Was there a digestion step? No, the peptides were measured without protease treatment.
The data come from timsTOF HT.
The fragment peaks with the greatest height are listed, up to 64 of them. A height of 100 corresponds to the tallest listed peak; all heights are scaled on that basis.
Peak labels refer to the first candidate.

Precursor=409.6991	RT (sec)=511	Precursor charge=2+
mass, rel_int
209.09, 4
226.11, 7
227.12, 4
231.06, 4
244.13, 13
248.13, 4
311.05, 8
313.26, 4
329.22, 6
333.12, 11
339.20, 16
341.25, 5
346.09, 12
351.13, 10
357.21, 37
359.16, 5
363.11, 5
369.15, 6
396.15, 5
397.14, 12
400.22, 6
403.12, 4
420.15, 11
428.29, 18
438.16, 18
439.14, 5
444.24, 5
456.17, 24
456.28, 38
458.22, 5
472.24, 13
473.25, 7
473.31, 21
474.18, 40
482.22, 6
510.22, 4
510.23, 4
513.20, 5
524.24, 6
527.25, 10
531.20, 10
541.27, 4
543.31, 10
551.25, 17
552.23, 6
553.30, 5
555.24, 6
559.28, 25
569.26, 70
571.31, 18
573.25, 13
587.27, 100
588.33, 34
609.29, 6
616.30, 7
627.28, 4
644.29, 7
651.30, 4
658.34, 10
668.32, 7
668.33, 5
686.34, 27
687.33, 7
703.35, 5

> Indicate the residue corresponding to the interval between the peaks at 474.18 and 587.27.
The gap amounts to 113.09; the matching residue is leucine or isoleucine (L/I) at residue mass 113.08.

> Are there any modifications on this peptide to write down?
No, there is none to report.

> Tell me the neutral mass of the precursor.
It is 817.384 Da, since (m/z − 1.00728) × 2 gives that value.

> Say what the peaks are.
473.31 -> y5; 588.33 -> y6 +D; 703.35 -> y7 +D; 346.09 -> b3 +DDD; 474.18 -> b4 +K; 587.27 -> b5 +I; 686.34 -> b6 +V; 456.28 -> y5-NH3; 571.31 -> y6-NH3; 456.17 -> b4-H2O; 569.26 -> b5-H2O; 668.32 -> b6-H2O; 658.34 -> a6; 244.13 -> int(DK); 341.25 -> int(KIV); 357.21 -> int(DKI); 359.16 -> int(DDK); 472.24 -> int(DDKI)

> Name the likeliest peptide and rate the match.
* DDDKIVGG (0.99)

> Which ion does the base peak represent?
Identity of m/z 587.27: b5 - the first 5 residues (DDDKI), charge 1+.